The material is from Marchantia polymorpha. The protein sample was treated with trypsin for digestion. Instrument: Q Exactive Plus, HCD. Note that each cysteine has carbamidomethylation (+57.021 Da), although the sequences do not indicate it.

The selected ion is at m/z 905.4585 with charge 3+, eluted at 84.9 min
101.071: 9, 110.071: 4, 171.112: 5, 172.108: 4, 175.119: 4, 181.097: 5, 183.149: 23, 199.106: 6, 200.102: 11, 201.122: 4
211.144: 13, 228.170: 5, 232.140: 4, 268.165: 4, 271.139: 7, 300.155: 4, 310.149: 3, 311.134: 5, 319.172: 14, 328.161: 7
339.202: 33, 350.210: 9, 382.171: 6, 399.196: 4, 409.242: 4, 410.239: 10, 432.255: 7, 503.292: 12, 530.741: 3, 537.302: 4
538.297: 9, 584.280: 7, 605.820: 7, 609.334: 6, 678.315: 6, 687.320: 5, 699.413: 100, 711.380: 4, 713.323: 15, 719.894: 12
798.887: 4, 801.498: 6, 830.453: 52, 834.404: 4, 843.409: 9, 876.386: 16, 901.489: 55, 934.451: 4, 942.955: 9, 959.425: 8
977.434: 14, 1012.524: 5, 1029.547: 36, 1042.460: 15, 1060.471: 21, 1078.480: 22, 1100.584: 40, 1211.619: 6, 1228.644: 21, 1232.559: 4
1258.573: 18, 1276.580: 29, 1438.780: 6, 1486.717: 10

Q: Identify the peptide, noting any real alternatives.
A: DIAFHEYTTPTPIQAQAMPVALSGR 0.99

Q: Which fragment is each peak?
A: 175.119: y1, 232.140: y2, 319.172: y3, 432.255: y4, 503.292: y5, 699.413: y7, 350.210: y7^2, 830.453: y8, 901.489: y9, 1029.547: y10, 1100.584: y11, 1228.644: y12, 1438.780: y14, 719.894: y14^2, 300.155: b3, 584.280: b5, 713.323: b6, 876.386: b7, 977.434: b8, 1078.480: b9, 1276.580: b11, 687.320: b12^2, 1486.717: b13, 843.409: b15^2, 942.955: b17^2, 1012.524: y10-NH3, 1211.619: y12-NH3, 605.820: y12-H2O^2, 711.380: y14-NH3^2, 959.425: b8-H2O, 1060.471: b9-H2O, 530.741: b9-H2O^2, 1258.573: b11-H2O, 678.315: b12-H2O^2, 798.887: b14-H2O^2, 834.404: b15-H2O^2, 934.451: b17-NH3^2, 201.122: a2, 171.112: int VA, 172.108: int QA-CO, 181.097: int TP-H2O, 183.149: int PI-CO, 199.106: int TP, 200.102: int QA, 211.144: int PI, 268.165: int PVA, 271.139: int AQA, 328.161: int QAQ, 339.202: int PIQ, 399.196: int QAQA, 409.242: int PTPI, 410.239: int PIQA, 537.302: int PTPIQ, 538.297: int PIQAQ, 609.334: int PIQAQA, 101.071: Imm-Q, 110.071: Imm-H

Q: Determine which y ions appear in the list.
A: y1, y2, y3, y4, y5, y7, y8, y9, y10, y11, y12 and y14.